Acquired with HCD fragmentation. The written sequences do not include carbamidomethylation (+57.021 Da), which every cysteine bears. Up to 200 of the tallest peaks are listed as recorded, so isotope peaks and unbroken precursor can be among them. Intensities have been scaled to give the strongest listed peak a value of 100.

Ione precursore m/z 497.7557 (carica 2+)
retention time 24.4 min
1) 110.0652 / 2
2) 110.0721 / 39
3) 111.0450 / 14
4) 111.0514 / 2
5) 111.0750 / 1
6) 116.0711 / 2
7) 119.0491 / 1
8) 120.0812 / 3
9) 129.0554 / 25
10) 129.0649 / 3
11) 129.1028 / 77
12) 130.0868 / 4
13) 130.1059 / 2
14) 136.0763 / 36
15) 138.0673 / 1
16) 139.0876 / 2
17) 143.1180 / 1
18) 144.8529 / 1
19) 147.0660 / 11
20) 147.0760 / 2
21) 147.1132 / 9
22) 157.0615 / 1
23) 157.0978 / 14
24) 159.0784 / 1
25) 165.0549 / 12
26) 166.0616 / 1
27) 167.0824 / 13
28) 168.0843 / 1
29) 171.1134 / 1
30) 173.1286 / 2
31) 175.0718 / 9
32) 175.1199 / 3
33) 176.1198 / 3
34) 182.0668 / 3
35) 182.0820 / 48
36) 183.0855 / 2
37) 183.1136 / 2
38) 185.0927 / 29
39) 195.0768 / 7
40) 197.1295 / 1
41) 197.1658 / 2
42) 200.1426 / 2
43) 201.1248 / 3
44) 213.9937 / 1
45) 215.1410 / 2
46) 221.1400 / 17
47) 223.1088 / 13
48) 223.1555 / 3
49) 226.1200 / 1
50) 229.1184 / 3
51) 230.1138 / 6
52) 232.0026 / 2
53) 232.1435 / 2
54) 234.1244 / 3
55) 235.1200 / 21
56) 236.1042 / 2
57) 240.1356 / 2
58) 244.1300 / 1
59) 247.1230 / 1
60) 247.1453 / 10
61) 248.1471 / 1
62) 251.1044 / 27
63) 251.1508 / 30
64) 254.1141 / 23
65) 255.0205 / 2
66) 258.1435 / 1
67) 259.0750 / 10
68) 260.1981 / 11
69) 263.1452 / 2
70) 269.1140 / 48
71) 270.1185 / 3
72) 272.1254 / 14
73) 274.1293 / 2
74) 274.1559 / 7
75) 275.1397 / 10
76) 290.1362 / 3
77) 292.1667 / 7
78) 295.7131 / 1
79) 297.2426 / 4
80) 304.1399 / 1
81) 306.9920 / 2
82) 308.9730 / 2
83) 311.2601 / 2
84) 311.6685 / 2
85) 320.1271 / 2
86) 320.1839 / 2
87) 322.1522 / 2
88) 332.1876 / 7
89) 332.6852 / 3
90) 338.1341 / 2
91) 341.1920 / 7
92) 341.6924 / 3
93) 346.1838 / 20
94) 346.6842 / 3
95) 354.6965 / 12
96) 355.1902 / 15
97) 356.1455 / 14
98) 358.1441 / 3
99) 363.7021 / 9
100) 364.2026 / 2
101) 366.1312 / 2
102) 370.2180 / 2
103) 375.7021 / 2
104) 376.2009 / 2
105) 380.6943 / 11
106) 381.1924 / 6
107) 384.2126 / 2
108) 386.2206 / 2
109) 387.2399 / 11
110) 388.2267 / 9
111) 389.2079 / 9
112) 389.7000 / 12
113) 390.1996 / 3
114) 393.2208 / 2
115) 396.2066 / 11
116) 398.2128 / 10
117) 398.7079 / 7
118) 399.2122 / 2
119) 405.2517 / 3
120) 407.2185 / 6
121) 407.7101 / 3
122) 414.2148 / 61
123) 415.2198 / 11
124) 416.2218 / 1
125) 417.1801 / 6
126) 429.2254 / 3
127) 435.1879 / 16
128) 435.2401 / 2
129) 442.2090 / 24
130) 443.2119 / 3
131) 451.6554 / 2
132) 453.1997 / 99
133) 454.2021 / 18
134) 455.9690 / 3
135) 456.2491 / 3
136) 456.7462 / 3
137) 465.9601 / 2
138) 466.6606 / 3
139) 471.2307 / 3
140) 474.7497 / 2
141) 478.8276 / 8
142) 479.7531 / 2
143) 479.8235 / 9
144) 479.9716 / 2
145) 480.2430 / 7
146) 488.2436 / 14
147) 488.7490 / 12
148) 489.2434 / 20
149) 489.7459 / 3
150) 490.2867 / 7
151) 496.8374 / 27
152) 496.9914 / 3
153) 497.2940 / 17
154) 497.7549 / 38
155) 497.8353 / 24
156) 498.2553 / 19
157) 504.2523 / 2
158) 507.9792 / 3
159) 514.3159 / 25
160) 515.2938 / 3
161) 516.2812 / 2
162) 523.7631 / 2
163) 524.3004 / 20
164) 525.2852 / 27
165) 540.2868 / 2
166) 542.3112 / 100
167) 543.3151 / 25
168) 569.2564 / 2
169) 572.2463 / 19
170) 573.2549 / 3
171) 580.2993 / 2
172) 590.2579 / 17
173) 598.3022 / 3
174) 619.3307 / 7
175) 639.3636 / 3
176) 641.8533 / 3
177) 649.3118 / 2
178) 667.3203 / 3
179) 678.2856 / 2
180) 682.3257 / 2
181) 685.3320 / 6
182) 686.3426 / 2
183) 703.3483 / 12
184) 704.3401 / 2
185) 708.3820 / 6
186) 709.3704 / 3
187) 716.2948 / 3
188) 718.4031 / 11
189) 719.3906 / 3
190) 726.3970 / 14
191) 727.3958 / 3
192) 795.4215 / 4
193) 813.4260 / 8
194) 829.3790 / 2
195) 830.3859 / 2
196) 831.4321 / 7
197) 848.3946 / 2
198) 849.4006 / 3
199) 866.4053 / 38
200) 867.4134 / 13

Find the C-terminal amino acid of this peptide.
Y, that is, tyrosine.

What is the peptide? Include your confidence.
KYLHPSSY
Posterior probability: 99%
Lower-ranked matches: none in contention

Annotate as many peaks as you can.
imm H at 110.0721, imm H 13C at 111.0750, imm Y at 136.0763, int. SS-CO at 147.0760, int. SS-H2O at 157.0615, int. PS-CO at 157.0978, int. PS-H2O at 167.0824, int. PS-H2O 13C at 168.0843, int. SS at 175.0718, y1 at 182.0820, y1 13C at 183.0855, int. PS at 185.0927, int. LH-CO at 223.1555, int. HP at 235.1200, y2-H2O at 251.1044, int. LH at 251.1508, int. PSS-H2O at 254.1141, b4-NH3++ at 263.1452, y2 at 269.1140, y2 13C at 270.1185, int. PSS at 272.1254, b2-H2O at 274.1559, b2-NH3 at 275.1397, b2 at 292.1667, int. HPS-H2O at 304.1399, b5-NH3++ at 311.6685, b5++ at 320.1839, int. HPS at 322.1522, y3-H2O at 338.1341, b6-H2O++ at 354.6965, b6-NH3++ at 355.1902, y3 at 356.1455, b6++ at 363.7021, b6++ 13C at 364.2026, b3-H2O at 387.2399, b3-NH3 at 388.2267, b7-H2O++ at 398.2128, b7-NH3++ at 398.7079, b7-NH3++ 13C at 399.2122, b3 at 405.2517, b7++ at 407.2185, int. YLH at 414.2148, int. YLH 13C at 415.2198, int. YLH 13C2 at 416.2218, y4-H2O at 435.1879, int. LHPS at 435.2401, y4 at 453.1997, y4 13C at 454.2021, precursor-NH3++ at 489.2434, precursor-NH3++ 13C at 489.7459, precursor++ at 497.7549, precursor++ 13C at 498.2553, a4 at 514.3159, b4-H2O at 524.3004, b4-NH3 at 525.2852, b4 at 542.3112, b4 13C at 543.3151, y5-H2O at 572.2463, y5-H2O 13C at 573.2549, y5 at 590.2579, b5 at 639.3636, y6-H2O at 685.3320, y6 at 703.3483, b6-H2O at 708.3820, b6-NH3 at 709.3704, b6 at 726.3970, b6 13C at 727.3958, b7-H2O at 795.4215, b7 at 813.4260, y7-H2O at 848.3946, y7-H2O 13C at 849.4006, y7 at 866.4053, y7 13C at 867.4134

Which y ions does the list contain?
y1, y2, y3, y4, y5, y6 and y7.

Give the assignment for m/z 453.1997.
The peak at m/z 453.1997 is assigned to y4, which represents the last 4 residues (PSSY), charge 1+.

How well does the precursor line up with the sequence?
Calculated m/z 497.7533 implies an error of +4.9 ppm.

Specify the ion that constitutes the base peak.
The identity of the m/z 542.3112 peak is b4: the first 4 residues (KYLH), charge 1+.